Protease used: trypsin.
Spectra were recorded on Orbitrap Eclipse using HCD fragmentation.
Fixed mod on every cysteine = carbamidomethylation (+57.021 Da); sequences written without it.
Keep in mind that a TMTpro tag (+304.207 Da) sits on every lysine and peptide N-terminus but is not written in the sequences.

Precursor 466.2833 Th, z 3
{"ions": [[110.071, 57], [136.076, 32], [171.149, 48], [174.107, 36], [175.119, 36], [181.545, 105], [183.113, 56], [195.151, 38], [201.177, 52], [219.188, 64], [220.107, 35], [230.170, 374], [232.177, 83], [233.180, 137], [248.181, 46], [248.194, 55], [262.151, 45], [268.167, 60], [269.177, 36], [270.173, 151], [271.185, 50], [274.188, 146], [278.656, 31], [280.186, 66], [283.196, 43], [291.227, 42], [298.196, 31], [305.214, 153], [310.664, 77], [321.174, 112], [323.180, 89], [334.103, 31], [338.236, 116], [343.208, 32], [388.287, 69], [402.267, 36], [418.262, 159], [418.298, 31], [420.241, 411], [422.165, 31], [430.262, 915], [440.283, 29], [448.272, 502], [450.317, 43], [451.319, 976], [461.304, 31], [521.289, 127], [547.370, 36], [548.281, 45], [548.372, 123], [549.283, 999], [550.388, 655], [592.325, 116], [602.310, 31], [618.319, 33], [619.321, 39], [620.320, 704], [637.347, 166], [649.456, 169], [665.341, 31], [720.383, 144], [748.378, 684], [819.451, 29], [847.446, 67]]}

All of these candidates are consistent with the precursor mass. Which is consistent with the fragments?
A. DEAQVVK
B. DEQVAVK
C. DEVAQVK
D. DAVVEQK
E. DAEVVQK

It is A, DEAQVVK.

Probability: 0.98
Matched peaks: cleaved tag 305.214; b1 420.241; y1 451.319; a2 521.289; b2 549.283; y2 550.388; a3 592.325; b3-H2O 602.310; b3 620.320; y3 649.456; a4 720.383; b4 748.378; a5 819.451; b5 847.446